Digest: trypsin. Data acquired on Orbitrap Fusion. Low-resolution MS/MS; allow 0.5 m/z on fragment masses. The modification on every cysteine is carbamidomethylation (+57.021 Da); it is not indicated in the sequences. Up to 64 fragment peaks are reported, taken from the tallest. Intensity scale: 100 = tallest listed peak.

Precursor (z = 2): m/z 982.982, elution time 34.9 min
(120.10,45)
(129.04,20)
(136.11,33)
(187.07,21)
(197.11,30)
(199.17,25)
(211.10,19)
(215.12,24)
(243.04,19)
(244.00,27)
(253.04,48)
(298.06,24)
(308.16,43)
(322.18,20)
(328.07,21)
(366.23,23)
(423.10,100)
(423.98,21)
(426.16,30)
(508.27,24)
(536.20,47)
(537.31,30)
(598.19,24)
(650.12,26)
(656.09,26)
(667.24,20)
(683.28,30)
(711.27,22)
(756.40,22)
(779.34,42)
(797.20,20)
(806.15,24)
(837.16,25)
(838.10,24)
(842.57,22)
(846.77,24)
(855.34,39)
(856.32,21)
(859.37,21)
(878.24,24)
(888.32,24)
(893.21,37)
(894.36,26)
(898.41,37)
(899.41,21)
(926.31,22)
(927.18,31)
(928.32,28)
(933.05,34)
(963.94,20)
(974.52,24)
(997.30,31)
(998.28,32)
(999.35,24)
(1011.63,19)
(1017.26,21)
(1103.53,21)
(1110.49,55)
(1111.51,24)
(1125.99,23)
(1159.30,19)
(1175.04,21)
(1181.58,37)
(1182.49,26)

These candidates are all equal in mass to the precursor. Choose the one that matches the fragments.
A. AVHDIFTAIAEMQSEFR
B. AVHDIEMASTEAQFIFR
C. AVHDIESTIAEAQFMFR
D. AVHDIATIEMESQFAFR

AVHDIFTAIAEMQSEFR, candidate A. Per candidate, the matched b and y ions number 13 for A, 6 for B, 9 for C and 6 for D.

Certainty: 0.99
Annotated peaks: imm. F 120.10 | b3 308.16 | y2 322.18 | b4 423.10 | b4 isotope 423.98 | a5 508.27 | b5 536.20 | b6 683.28 | a7 756.40 | y6 797.20 | b8 855.34 | b8 isotope 856.32 | y15++ 898.41 | y7 926.31 | y8 997.30 | y9 1110.49 | y9 isotope 1111.51 | y10 1181.58 | y10 isotope 1182.49